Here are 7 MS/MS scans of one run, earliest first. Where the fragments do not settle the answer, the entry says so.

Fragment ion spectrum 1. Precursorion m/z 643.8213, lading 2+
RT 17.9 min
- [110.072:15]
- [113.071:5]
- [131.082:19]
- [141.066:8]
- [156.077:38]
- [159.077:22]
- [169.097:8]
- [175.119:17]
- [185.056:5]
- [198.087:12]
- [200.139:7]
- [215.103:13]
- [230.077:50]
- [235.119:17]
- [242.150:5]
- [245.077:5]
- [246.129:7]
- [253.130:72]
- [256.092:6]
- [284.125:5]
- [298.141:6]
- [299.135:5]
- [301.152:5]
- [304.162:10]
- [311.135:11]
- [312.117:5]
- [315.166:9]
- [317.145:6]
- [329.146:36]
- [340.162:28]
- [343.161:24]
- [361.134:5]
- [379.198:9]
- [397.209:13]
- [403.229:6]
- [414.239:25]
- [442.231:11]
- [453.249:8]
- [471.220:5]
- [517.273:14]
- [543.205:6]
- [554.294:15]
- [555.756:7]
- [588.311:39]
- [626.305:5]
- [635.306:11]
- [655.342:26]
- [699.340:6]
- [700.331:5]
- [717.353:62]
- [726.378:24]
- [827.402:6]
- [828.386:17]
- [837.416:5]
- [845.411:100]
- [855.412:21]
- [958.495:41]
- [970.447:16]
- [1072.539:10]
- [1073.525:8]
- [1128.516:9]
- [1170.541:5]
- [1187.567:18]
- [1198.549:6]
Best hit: VN(+0.98)NIQEANVER
Assignment confidence: very high, 98%
Calculated mass: 1285.6262 Da; Precursor error: +1.4 ppm; Protein match: LPS O-antigen length regulator (fepE, A0A6L9JRS9); Residues: 226-236; Species: Photorhabdus laumondii
Ion assignments:
175.119	y1
215.103	b2
230.077	internal N(+0.98)N
242.150	internal IQ
301.152	a3
304.162	y2
311.135	b3-H2O
312.117	b3-NH3
329.146	b3
343.161	internal N(+0.98)NI
403.229	y3
414.239	a4
442.231	b4
471.220	internal N(+0.98)NIQ
517.273	y4
588.311	y5
635.306	prec-NH3^2+
700.331	y6-NH3
717.353	y6
827.402	y7-H2O
828.386	y7-NH3
845.411	y7
958.495	y8
1072.539	y9
1073.525	y9 13C
1170.541	y10-NH3
1187.567	y10

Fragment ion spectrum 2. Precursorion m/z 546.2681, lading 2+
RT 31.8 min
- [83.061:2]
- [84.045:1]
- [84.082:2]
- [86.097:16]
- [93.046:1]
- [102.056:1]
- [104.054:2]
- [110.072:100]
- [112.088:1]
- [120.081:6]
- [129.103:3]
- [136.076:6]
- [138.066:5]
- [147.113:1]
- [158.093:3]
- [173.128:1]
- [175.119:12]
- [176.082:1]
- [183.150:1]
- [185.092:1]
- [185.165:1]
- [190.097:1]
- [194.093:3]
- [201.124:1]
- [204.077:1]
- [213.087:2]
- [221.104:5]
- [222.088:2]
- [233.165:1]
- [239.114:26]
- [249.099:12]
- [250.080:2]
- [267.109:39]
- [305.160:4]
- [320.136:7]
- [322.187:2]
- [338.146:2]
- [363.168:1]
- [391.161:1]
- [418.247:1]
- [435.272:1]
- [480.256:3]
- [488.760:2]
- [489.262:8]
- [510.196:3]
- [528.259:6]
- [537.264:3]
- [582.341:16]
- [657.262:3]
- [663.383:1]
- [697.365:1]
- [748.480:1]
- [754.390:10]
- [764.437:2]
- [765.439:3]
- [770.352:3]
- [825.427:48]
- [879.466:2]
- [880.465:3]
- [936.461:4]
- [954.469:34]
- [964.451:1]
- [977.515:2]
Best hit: HEAGDFIFR
Assignment confidence: very high, 99%
Calculated mass: 1090.5196 Da; Precursor error: +1.9 ppm; Protein match: Outer membrane protein W (ompW, A0A6L9JUT0); Residues: 22-30; Species: Photorhabdus laumondii
Ion assignments:
84.045	immonium E-H2O
86.097	immonium L/I
102.056	immonium E
110.072	immonium H
112.088	immonium R-NH3
120.081	immonium F
158.093	y1-NH3
175.119	y1
239.114	a2
249.099	b2-H2O
267.109	b2
305.160	y2-NH3
320.136	b3-H2O
322.187	y2
338.146	b3
391.161	internal AGDF
418.247	y3-NH3
435.272	y3
510.196	b5
537.264	prec-H2O^2+
582.341	y4
657.262	b6
697.365	y5
754.390	y6
770.352	b7
825.427	y7
936.461	y8-H2O
954.469	y8

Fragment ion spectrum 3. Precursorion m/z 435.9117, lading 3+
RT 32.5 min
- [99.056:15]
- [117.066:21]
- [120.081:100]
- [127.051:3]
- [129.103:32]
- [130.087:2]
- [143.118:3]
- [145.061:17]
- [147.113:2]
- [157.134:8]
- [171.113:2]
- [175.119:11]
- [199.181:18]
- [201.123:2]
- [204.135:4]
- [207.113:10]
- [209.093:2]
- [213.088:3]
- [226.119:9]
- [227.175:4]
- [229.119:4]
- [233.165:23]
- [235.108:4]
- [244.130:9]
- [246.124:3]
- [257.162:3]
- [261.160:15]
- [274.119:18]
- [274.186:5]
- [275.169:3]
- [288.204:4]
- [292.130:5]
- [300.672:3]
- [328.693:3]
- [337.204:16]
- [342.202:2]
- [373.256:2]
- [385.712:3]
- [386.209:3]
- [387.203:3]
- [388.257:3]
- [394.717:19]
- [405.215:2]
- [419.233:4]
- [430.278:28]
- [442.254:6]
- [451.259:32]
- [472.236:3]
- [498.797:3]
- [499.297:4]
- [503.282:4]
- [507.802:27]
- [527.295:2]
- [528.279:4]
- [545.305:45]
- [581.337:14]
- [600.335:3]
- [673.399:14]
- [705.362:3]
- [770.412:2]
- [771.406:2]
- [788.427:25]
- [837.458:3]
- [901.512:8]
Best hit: GSFLIDKN(+0.98)GVVR
Assignment confidence: very high, 99%
Calculated mass: 1304.7089 Da; Precursor error: +3.4 ppm; Protein match: Thioredoxin peroxidase (GPY51_09470, A0A6L9JIT7); Residues: 127-138; Species: Photorhabdus laumondii
Ion assignments:
117.066	a2
120.081	immonium F
127.051	b2-H2O
145.061	b2
175.119	y1
199.181	internal LI-CO
201.123	internal ID-CO
207.113	internal SF-CO
227.175	internal LI
229.119	internal ID
233.165	internal FL-CO
235.108	internal SF
244.130	internal DK
257.162	y2-NH3
261.160	internal FL
274.119	b3-H2O
274.186	y2
292.130	b3
328.693	y6-NH3^2+
337.204	y6^2+
342.202	internal LID
373.256	y3
385.712	y7-H2O^2+
386.209	y7-H2O^2+ 13C
387.203	b4-H2O
394.717	y7^2+
405.215	b4
430.278	y4
442.254	y8-H2O^2+
451.259	y8^2+
472.236	internal IDKN(+0.98)
498.797	y9-H2O^2+
507.802	y9^2+
528.279	y5-NH3
545.305	y5
581.337	y10^2+
673.399	y6
770.412	y7-H2O
771.406	y7-NH3
788.427	y7
901.512	y8

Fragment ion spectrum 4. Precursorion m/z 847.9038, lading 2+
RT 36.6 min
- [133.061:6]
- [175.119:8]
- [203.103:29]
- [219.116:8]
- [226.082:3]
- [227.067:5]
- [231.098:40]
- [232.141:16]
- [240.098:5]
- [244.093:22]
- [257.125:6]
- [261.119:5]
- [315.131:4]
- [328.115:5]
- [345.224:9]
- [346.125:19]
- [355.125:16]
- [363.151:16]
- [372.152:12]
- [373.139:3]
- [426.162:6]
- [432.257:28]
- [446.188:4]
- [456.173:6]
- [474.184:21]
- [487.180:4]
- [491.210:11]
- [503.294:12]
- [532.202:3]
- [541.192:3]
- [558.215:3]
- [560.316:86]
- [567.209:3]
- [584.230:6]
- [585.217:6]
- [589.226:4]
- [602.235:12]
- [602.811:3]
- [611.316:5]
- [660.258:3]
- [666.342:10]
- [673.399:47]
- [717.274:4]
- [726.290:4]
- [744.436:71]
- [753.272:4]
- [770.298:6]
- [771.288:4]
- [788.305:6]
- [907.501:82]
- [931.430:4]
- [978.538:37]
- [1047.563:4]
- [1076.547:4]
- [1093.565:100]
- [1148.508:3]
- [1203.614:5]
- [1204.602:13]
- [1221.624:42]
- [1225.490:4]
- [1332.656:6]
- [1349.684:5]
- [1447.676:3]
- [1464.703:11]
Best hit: TEDQQN(+0.98)AYALGASLGR
Assignment confidence: very high, 99%
Calculated mass: 1693.7907 Da; Precursor error: +1.4 ppm; Protein match: Peptidyl-prolyl cis-trans isomerase (fkpA, A0A6L9JSC1); Residues: 42-57; Species: Photorhabdus laumondii
Ion assignments:
175.119	y1
203.103	a2
231.098	b2
232.141	y2
244.093	internal DQ
257.125	internal QQ
315.131	internal QN(+0.98)A
328.115	b3-H2O
345.224	y3
346.125	b3
355.125	internal EDQ-H2O
372.152	internal DQQ
373.139	internal EDQ
432.257	y4
446.188	a4
456.173	b4-H2O
474.184	b4
487.180	internal DQQN(+0.98)
503.294	y5
560.316	y6
584.230	b5-H2O
585.217	b5-NH3
611.316	y12^2+
666.342	y13-H2O^2+
673.399	y7
717.274	b6
744.436	y8
770.298	b7-H2O
771.288	b7-H2O 13C
788.305	b7
907.501	y9
978.538	y10
1076.547	y11-NH3
1093.565	y11
1203.614	y12-H2O
1204.602	y12-NH3
1221.624	y12
1332.656	y13-NH3
1349.684	y13
1447.676	y14-NH3
1464.703	y14

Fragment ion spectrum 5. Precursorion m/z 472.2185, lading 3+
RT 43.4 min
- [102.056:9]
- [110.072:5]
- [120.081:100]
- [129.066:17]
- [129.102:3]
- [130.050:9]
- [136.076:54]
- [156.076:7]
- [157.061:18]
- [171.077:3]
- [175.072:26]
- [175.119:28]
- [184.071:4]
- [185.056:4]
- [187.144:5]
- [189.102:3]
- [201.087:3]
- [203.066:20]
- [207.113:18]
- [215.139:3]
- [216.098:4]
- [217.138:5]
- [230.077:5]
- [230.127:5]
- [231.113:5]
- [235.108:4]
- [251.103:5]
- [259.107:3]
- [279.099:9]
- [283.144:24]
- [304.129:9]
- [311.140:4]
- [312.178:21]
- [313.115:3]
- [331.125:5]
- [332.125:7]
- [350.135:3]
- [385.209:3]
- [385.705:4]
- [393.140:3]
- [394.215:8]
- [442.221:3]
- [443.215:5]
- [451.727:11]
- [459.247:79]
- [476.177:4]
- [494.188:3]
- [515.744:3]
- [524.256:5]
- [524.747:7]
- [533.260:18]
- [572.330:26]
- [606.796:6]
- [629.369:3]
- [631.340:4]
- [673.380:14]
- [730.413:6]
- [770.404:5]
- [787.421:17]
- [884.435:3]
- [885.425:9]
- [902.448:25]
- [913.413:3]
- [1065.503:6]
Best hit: N(+0.98)SFYDNTIFHR
Assignment confidence: low, 40%
Ion assignments:
110.072	immonium H
120.081	immonium F
136.076	immonium Y
175.072	a2
175.119	y1
185.056	b2-H2O
187.144	internal TI-CO
203.066	b2
207.113	internal SF-CO
215.139	internal TI
216.098	internal NT
230.077	internal DN
230.127	y3^2+
235.108	internal SF
251.103	internal YD-CO
279.099	internal YD
283.144	internal FY-CO
311.140	internal FY
312.178	y2
313.115	internal DNT-H2O
331.125	internal DNT
332.125	b3-H2O
350.135	b3
385.209	y6-H2O^2+
385.705	y6-NH3^2+
393.140	internal YDN
394.215	y6^2+
442.221	y3-NH3
443.215	y7-NH3^2+
451.727	y7^2+
459.247	y3
494.188	internal YDNT
524.256	y8-H2O^2+
524.747	y8-NH3^2+
533.260	y8^2+
572.330	y4
606.796	y9^2+
673.380	y5
787.421	y6
884.435	y7-H2O
885.425	y7-NH3
902.448	y7
1065.503	y8

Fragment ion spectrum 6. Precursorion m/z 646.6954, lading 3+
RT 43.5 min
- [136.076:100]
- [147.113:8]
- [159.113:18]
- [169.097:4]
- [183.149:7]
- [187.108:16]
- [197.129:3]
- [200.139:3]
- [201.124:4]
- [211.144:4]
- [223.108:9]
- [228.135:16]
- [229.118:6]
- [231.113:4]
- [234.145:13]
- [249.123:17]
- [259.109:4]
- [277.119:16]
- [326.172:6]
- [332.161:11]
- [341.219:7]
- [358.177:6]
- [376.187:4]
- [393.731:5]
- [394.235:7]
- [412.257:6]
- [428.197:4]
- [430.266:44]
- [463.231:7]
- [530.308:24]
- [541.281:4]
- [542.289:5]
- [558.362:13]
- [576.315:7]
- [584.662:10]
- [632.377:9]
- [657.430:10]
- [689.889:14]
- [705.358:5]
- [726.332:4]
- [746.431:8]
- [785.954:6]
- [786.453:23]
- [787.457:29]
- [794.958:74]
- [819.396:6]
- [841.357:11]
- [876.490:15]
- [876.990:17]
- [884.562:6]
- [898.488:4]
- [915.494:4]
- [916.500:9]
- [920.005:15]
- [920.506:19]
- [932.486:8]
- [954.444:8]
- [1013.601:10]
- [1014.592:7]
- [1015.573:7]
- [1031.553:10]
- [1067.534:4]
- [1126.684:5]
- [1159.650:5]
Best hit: VSYPIN(+0.98)HIENIVKPVSK
Assignment confidence: very high, 99%
Calculated mass: 1937.0622 Da; Precursor error: +1.1 ppm; Protein match: Phosphoenolpyruvate carboxykinase (ATP) (pckA, Q7NA45); Residues: 333-349; Species: Photorhabdus laumondii
Ion assignments:
136.076	immonium Y
147.113	y1
159.113	a2
169.097	b2-H2O
183.149	internal PI-CO
187.108	b2
197.129	internal PV
200.139	internal NI-CO
201.124	internal IN(+0.98)-CO
211.144	internal PI
228.135	internal NI
229.118	internal IN(+0.98)
234.145	y2
326.172	internal PIN(+0.98)
332.161	b3-H2O
412.257	y4-H2O
430.266	y4
463.231	internal PIN(+0.98)H
530.308	y14^3+
558.362	y5
576.315	internal PIN(+0.98)HI
584.662	y15^3+
632.377	y11^2+
657.430	y6
689.889	y12^2+
705.358	internal PIN(+0.98)HIE
746.431	y13^2+
785.954	y14-H2O^2+
794.958	y14^2+
876.490	y15^2+
876.990	y15^2+ 13C
884.562	y8
920.005	y16^2+
920.506	y16^2+ 13C
1013.601	y9
1014.592	y9 13C
1126.684	y10

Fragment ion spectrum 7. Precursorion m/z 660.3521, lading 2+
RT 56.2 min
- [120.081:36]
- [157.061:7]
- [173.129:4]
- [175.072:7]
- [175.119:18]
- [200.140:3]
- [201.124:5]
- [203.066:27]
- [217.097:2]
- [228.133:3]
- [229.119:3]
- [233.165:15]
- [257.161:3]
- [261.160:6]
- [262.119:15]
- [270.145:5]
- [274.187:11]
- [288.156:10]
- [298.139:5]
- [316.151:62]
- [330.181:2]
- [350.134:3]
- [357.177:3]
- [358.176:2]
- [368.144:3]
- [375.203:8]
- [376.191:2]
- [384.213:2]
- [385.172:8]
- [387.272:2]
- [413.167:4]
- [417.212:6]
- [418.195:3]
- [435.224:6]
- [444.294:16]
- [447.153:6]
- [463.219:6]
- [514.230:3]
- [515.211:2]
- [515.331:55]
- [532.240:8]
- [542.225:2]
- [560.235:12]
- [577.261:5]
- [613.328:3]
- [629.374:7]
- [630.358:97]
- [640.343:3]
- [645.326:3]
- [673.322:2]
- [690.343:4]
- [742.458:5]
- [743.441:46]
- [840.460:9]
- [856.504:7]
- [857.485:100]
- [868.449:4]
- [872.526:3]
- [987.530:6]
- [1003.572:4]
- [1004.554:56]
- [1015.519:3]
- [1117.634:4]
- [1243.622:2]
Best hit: SDLFNIN(+0.98)AGIVR
Assignment confidence: very high, 99%
Calculated mass: 1318.6881 Da; Precursor error: +1.2 ppm; Protein match: Malate dehydrogenase (mdh, Q7MYW9); Residues: 88-99; Species: Photorhabdus laumondii
Ion assignments:
120.081	immonium F
175.072	a2
175.119	y1
200.140	internal NI-CO
201.124	internal DL-CO
203.066	b2
228.133	internal NI
229.119	internal DL
233.165	internal LF-CO
257.161	y2-NH3
261.160	internal LF
262.119	internal FN
274.187	y2
288.156	a3
298.139	b3-H2O
316.151	b3
357.177	internal IN(+0.98)AG
375.203	internal LFN
376.191	internal DLF
387.272	y3
435.224	a4
444.294	y4
463.219	b4
515.331	y5
560.235	b5-NH3
577.261	b5
613.328	y6-NH3
630.358	y6
673.322	b6-NH3
690.343	b6
743.441	y7
840.460	y8-NH3
857.485	y8
987.530	y9-NH3
1004.554	y9
1117.634	y10

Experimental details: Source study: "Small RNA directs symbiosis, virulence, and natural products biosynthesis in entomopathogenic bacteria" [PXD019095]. Material from Photorhabdus laumondii was analysed. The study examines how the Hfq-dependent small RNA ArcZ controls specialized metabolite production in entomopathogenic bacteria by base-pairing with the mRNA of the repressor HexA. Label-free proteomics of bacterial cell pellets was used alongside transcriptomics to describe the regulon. Protein cleavage by trypsin. What were the spectra measured on? Q Exactive.